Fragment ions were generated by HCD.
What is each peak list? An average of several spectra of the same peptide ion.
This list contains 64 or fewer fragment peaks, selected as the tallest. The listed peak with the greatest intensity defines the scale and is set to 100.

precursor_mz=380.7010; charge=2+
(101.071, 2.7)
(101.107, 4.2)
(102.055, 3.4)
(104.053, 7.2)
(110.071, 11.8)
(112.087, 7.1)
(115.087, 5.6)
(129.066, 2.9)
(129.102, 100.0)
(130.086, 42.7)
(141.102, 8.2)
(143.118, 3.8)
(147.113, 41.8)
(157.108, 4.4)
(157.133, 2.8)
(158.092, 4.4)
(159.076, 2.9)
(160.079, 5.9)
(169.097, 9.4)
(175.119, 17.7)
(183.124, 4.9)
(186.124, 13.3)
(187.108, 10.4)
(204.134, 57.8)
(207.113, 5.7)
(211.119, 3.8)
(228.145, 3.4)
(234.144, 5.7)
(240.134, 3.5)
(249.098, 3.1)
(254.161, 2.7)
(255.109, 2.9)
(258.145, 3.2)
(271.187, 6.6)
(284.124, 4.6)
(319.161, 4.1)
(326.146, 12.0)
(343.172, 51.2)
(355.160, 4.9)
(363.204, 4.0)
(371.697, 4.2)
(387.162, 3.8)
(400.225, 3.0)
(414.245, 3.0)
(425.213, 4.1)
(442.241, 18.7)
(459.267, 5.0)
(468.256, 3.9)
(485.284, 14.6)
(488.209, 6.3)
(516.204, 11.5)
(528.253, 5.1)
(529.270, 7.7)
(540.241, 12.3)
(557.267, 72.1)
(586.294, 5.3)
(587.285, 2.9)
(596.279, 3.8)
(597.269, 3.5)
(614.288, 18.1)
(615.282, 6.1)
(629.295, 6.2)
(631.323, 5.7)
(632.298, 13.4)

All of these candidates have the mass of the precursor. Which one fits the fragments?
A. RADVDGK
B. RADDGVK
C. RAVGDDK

It is A, RADVDGK.

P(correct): 99%
Peaks accounted for: 101.107 = immonium K, 112.087 = immonium R-NH3, 129.102 = y1-H2O, 130.086 = y1-NH3, 147.113 = y1, 186.124 = y2-H2O, 187.108 = y2-NH3, 204.134 = y2, 211.119 = b2-NH3, 228.145 = b2, 319.161 = y3, 326.146 = b3-NH3, 343.172 = b3, 371.697 = p-H2O 2+, 400.225 = y4-H2O, 414.245 = a4, 425.213 = b4-NH3, 442.241 = b4, 529.270 = a5, 540.241 = b5-NH3, 557.267 = b5, 586.294 = a6, 596.279 = b6-H2O, 614.288 = b6, 615.282 = b6 13C